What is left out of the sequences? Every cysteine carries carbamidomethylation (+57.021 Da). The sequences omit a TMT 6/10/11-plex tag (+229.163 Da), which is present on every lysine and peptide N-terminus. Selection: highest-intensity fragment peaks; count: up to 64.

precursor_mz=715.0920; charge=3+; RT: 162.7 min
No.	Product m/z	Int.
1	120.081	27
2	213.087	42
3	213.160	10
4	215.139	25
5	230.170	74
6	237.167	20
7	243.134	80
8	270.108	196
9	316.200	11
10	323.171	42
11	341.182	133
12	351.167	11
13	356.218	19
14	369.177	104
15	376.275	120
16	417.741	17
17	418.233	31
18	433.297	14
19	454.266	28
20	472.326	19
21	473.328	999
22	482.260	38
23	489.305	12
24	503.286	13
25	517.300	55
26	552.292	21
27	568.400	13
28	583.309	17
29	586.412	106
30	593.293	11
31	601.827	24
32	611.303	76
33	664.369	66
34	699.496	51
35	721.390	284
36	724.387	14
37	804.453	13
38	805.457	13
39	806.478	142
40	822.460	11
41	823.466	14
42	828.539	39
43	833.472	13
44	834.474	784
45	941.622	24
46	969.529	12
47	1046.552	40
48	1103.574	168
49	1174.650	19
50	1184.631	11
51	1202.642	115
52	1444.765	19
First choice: GMVFGIPDGVLELIPK
Match confidence: 99%
Chemical formula: C95[13C]8H169N19[15N]2O25S
Theoretical neutral mass: 2142.2528 Da
Share of listed intensity explained: 89%
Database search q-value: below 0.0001
From protein: Heparan sulfate proteoglycan 2 (HSPG2, A0ABI8AJX6)
Protein positions: 503-518
Measured neutral mass: 2142.254 Da
Ion assignments: imm. F = 120.081; internal PD = 213.087; internal VL = 213.160; internal LE-CO = 215.139; cleaved tag = 230.170; y2^2+ = 237.167; internal LE = 243.134; internal PDG = 270.108; internal LEL = 356.218; internal PDGV = 369.177; y1 = 376.275; b2 = 418.233; y2 = 473.328; internal PDGVL = 482.260; a3 = 489.305; b3 = 517.300; y3-H2O = 568.400; y3 = 586.412; internal PDGVLE = 611.303; b4 = 664.369; y4 = 699.496; b5 = 721.390; a6 = 806.478; y5 = 828.539; b6 = 834.474; y6 = 941.622; b8 = 1046.552; b9 = 1103.574; a10 = 1174.650; b10-H2O = 1184.631; b10 = 1202.642; b12 = 1444.765

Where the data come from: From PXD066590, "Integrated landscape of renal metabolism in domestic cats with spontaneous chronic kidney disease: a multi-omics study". The biological source of the sample is Felis catus. For digestion, trypsin was used. The instrument was Orbitrap Fusion Lumos.